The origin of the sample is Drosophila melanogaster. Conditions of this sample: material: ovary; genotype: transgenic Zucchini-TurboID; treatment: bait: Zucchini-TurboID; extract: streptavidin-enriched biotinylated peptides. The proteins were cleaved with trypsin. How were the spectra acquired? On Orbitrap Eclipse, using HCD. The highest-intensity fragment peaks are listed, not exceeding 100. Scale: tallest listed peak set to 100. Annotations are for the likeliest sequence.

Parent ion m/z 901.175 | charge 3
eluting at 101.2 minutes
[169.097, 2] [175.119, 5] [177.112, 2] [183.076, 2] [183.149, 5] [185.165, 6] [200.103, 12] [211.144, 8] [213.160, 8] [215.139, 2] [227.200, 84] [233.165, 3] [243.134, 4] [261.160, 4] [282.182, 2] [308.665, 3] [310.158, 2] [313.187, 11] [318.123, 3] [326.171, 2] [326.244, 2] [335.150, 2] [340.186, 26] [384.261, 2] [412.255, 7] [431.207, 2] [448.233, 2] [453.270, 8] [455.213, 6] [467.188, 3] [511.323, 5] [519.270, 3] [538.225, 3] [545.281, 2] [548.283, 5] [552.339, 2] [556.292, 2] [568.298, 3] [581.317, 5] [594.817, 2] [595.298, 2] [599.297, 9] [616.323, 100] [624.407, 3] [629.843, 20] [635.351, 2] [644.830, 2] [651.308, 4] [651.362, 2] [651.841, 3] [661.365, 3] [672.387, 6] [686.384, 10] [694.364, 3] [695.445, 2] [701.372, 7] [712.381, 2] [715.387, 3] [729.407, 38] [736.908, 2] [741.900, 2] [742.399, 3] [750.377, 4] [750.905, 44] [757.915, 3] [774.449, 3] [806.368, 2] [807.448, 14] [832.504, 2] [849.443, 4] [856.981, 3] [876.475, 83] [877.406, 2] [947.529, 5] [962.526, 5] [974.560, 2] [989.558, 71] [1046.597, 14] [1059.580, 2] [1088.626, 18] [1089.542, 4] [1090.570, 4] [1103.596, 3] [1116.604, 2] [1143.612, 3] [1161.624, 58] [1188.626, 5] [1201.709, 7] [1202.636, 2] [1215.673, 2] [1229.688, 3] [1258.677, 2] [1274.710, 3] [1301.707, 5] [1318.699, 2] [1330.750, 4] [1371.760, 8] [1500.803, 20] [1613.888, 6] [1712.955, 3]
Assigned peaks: y5+ = 616.323; y7+ = 876.475; y8+ = 989.558; b11+ = 1161.624; b14++ = 750.905; y6+ = 729.407; internal PLE = 340.186; b14+ = 1500.803; b12++ = 629.843; y9+ = 1088.626; b15++ = 807.448; b10+ = 1046.597; b2+ = 200.103; b3+ = 313.187; b13++ = 686.384; y5-NH3+ = 599.297; b13+ = 1371.760; internal PLEL = 453.270; internal PL = 211.144; internal LV = 213.160; b4+ = 412.255; y10+ = 1201.709; b15+ = 1613.888; internal DPLE = 455.213; internal LV-CO = 185.165; internal PL-CO = 183.149; y1+ = 175.119; b11++ = 581.317; b5+ = 511.323; b9+ = 947.529; internal LE = 243.134; internal LF = 261.160; y11+ = 1330.750; b11-H2O+ = 1143.612; b14-NH3++ = 742.399; b6+ = 624.407; y5++ = 308.665; y4+ = 519.270; y2-NH3+ = 318.123; b16++ = 856.981; internal HDVD = 467.188; b16+ = 1712.955; internal LF-CO = 233.165; y2+ = 335.150; internal LPA = 282.182; b12+ = 1258.677; b2-NH3+ = 183.076; y3-NH3+ = 431.207; internal LE-CO = 215.139; internal PA = 169.097; y3+ = 448.233; a4+ = 384.261; internal LVL = 326.244; b7+ = 695.445; internal DPL = 326.171; y6-NH3+ = 712.381; b14-H2O++ = 741.900; b8+ = 832.504; internal PLELV = 552.339
Match: AQLVVIAHDVDPLELVLFLPALC[+57.0215]R
Reliability: 0.99
Modifications: carbamidomethylation on C23
Formula: C125H205N31O33S
Theoretical neutral mass: 2700.5037 Da
Matched intensity: 78%
Bonds covered: 22 of 23
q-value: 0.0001
Protein match: Large ribosomal subunit protein eL8 (RpL7A, P46223)
Protein positions: 157-180
Species: Drosophila melanogaster
Residues whose order the peaks leave open: A1-Q2